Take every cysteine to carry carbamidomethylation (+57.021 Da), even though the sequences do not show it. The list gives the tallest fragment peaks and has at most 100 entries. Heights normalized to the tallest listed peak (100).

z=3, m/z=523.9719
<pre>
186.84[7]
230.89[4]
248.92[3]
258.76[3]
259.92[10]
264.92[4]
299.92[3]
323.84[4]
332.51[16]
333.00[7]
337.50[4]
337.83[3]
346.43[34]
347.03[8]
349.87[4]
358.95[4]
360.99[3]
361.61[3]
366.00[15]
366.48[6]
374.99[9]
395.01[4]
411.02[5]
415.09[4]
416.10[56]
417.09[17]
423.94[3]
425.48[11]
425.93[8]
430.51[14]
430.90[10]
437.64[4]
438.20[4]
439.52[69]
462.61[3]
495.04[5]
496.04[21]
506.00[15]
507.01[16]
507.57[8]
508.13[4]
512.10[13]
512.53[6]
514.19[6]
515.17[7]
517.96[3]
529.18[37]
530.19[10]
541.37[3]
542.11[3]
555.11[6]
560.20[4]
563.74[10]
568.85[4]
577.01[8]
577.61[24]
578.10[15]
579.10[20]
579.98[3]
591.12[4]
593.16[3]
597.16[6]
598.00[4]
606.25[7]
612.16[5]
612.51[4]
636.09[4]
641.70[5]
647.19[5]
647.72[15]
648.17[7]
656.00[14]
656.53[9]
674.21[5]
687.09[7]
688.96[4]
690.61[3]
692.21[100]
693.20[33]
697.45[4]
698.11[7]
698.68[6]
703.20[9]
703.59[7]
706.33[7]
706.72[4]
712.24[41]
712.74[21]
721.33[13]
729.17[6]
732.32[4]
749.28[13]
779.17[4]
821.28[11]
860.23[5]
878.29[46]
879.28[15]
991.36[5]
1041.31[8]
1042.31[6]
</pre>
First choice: TGVHIALGEYLGVLK [very strong, 99%]
PTMs: none; Formula: C73H120N18O20; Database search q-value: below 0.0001; Neutral mass: 1568.894 Da; Order taken from the database: T1-G2, I5-A6, E9-Y10, G12-V13
Annotation: y2 at 259.92 | b7(2+) at 346.43 | b8-18(2+) at 366.00 | b8(2+) at 374.99 | b4 at 395.01 | y7(2+) at 411.02 | y4 at 416.10 | y4+i at 417.09 | b9-18(2+) or y8-18(2+) at 430.51 | b9(2+) or y8(2+) at 439.52 | y9(2+) at 496.04 | b10-18(2+) or y5-17 at 512.10 | y5 at 529.18 | y5+i at 530.19 | b11(2+) at 577.61 | b6 at 579.10 | b6+i at 579.98 | b13(2+) at 656.00 | y12(2+) at 656.53 | y6 or b7 at 692.21 | b14-18(2+) at 703.20 | y13(2+) at 706.33 | b14(2+) at 712.24 | b8 at 749.28 | y7 at 821.28 | y8 or b9 at 878.29 | y9 at 991.36 | b10 at 1041.31 | b10+i at 1042.31

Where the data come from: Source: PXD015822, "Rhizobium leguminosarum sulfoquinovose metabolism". The biological material was derived from Rhizobium cf. leguminosarum. Recorded for this sample: material: whole cell lysate; treatment: sulfoquinovose. Digestion was done with trypsin. Instrument used: LTQ Orbitrap Elite. Fragmentation used: CID. Expect fragment mass errors of up to 0.5 m/z.